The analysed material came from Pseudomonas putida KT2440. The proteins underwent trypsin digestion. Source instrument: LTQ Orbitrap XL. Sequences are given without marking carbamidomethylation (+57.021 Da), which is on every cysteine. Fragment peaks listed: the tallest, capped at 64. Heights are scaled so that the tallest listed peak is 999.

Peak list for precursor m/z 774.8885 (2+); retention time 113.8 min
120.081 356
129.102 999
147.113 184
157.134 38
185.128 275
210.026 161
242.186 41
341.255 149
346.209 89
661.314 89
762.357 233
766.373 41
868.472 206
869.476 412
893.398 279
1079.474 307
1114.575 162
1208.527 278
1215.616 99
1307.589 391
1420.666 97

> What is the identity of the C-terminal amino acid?
It is lysine (K).

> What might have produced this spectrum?
KLVEWMTGEEAQK
Confidence: confident

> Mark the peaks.
* 147.11 = y1
* 346.21 = y3
* 661.31 = y6
* 762.36 = y7
* 893.40 = y8
* 1079.47 = y9
* 1208.53 = y10
* 1307.59 = y11
* 1420.67 = y12
* 242.19 = b2
* 341.26 = b3
* 129.10 = y1-H2O
* 766.37 = precursor-NH3++

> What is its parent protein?
Iron(III) iron ABC transporter, periplasmic iron-binding protein (fbpA, Q88CI5), residues 267 to 279.

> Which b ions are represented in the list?
b2 and b3.

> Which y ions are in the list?
y1, y3, y6, y7, y8, y9, y10, y11 and y12.